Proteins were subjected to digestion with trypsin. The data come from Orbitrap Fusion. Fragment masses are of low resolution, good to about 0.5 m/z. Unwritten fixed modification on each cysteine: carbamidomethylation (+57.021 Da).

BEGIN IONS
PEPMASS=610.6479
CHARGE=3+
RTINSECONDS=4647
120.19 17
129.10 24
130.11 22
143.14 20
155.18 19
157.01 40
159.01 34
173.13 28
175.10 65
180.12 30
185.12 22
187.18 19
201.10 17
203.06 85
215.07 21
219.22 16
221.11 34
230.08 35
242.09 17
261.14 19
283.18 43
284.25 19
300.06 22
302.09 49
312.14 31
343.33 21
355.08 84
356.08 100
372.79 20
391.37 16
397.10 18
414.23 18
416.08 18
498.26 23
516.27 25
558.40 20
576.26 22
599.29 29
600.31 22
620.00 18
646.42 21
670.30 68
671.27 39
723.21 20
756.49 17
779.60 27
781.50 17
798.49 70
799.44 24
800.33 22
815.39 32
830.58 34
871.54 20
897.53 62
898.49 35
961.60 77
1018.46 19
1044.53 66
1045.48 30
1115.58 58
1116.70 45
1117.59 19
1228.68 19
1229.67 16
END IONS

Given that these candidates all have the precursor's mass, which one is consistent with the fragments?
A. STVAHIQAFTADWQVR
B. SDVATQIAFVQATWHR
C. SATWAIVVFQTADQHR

B (SDVATQIAFVQATWHR). A count of matched b and y ions gives 2 for A, 17 for B and 7 for C.

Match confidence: 0.99
Labelled peaks: 120.19 -> F immonium; 157.01 -> y1-H2O or y2^2; 159.01 -> W immonium; 175.10 -> y1; 185.12 -> b2-H2O; 203.06 -> b2; 302.09 -> b3; 312.14 -> y2; 372.79 -> y9^3; 498.26 -> y3; 558.40 -> y9^2; 599.29 -> y4; 670.30 -> y5; 671.27 -> y5 isotope; 798.49 -> y6; 799.44 -> y6 isotope; 897.53 -> y7; 898.49 -> y7 isotope; 1044.53 -> y8; 1045.48 -> y8 isotope; 1115.58 -> y9; 1116.70 -> y9 isotope; 1228.68 -> y10; 1229.67 -> y10 isotope